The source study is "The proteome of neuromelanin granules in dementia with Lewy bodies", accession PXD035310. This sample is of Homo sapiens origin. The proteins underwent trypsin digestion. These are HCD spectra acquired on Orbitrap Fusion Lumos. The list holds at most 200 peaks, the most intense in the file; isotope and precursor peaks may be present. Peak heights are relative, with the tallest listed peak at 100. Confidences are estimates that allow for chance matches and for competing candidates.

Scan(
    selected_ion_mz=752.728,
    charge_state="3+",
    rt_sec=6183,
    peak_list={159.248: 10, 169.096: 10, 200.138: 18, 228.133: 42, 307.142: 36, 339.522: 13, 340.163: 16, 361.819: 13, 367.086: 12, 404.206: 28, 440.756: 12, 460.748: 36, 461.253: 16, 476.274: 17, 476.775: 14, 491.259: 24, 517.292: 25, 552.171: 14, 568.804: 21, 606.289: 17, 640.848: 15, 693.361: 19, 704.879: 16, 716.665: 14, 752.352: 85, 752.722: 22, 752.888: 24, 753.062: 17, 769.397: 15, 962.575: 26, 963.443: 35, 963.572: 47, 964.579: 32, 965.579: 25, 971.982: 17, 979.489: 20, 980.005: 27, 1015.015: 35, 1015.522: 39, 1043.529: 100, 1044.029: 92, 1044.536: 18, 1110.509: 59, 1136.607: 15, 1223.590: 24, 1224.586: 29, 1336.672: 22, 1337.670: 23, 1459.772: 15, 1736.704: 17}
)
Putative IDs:
#1 (+57.02)-LGANSGLHIIIFDEIDAIC(+57.02)K	0.70
#2 another sequence or form	0.30
Measured neutral mass: 2255.162 Da
Peak labels: 1043.53 y19^2+, 1044.03 y19^2+ isotope, 1110.51 y9, 228.13 b2, 1015.52 y18^2+ isotope, 307.14 y2, 460.75 b9^2+, 963.44 y8, 1015.02 y18^2+, 1224.59 y10 isotope, 404.21 b8^2+, 517.29 b10^2+, 491.26 y4, 1223.59 y10, 1337.67 y11 isotope, 752.72 precursor^3+, 1336.67 y11, 200.14 a2, 1044.54 y19^2+ 2nd isotope, 606.29 y5, 753.06 precursor^3+ isotope, 461.25 b9^2+ isotope, 704.88 b13^2+, 769.40 b14^2+